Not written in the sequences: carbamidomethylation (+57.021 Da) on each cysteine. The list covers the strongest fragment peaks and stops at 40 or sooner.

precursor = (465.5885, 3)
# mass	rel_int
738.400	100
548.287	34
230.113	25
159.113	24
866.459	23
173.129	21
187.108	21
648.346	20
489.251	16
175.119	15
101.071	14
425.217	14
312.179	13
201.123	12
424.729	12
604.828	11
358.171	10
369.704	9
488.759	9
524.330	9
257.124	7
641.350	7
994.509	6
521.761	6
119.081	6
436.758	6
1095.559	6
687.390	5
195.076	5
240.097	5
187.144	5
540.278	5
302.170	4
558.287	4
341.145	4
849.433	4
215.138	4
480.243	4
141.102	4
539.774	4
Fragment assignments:
  101.071 imm Q
  159.113 a2
  173.129 int(SI-CO)
  175.119 y1
  187.108 b2
  187.144 int(IT-CO)
  201.123 int(SI)
  215.138 int(IT)
  230.113 int(TQ)
  257.124 int(QQ)
  302.170 int(SIT)
  312.179 y2
  358.171 int(TQQ)
  369.704 y5²⁺
  424.729 y6-H2O²⁺
  425.217 y6-NH3²⁺
  488.759 y7-H2O²⁺
  489.251 y7-NH3²⁺
  539.774 y8-NH3²⁺
  540.278 y8-NH3²⁺ M+1
  548.287 y8²⁺
  604.828 y9²⁺
  641.350 y4
  648.346 y10²⁺
  738.400 y5
  849.433 y6-NH3
  866.459 y6
  994.509 y7
  1095.559 y8
Assignment: VSITQQPSK[GG]HR (prob. 99%)
Intensity explained: 89%
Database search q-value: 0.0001
Protein match: Serine/threonine-protein kinase PLK2 (Plk2, P53351)
Protein positions: 402-412
Residues whose order the peaks leave open: S8-K9

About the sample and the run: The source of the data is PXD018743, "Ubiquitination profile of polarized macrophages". Source organism: Mus musculus. Sample conditions: material: macrophages; treatment: vehicle (PBS); extract: K-ε-GG ubiquitin remnant peptide enrichment. Enzyme: trypsin. The spectra come from Q Exactive, and fragmentation was by HCD.